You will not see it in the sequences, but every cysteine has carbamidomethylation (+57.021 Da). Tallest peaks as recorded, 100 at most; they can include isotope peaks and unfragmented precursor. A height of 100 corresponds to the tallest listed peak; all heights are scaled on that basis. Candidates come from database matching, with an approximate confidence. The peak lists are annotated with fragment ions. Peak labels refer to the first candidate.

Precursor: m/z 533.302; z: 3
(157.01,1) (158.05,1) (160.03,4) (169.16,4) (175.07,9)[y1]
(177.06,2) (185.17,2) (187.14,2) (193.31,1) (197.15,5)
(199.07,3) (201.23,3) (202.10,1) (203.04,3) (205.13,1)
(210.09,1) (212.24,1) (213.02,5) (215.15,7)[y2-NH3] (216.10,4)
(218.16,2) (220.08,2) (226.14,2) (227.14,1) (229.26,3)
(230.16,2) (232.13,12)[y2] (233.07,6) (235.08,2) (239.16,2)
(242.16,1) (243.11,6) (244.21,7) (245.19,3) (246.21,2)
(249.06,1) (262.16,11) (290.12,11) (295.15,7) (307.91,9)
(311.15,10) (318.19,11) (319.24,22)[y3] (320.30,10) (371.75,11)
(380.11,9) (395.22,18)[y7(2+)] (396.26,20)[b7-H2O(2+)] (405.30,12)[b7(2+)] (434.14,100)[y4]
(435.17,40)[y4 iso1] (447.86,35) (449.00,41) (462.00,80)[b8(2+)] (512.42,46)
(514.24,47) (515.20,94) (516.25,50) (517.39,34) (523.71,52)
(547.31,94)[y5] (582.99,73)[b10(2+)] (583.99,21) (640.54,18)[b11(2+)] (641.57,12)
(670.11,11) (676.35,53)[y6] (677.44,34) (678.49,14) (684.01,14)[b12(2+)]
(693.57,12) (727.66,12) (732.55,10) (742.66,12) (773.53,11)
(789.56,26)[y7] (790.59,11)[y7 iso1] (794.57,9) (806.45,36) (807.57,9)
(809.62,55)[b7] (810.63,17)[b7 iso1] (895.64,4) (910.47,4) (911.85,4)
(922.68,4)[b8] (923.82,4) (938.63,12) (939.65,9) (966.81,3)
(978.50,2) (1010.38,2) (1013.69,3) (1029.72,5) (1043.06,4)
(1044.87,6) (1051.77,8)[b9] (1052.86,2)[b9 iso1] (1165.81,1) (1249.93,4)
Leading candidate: LRPDLTILELDSGR (confidence 0.99)
Modified residues: none
Formula: C69H120N20O23
Calculated monoisotopic mass: 1596.8835 Da
Matched intensity: 45%
Cleavages seen: 7 of 13
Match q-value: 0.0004
Precursor neutral mass: 1596.884 Da
Order not fixed by the main ion series: L1-I7

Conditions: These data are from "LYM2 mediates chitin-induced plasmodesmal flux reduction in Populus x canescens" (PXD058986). Species sampled: Populus tremula x Populus alba. The sample: strain: INRA 717-1B4; material: leaf; extract: chitin bead affinity pull-down, SDS-PAGE gel slice in-gel tryptic digest. The peptides come from proteins digested with trypsin. The peptides were measured on LTQ Orbitrap Velos. Fragment m/z values are accurate only to about 0.5.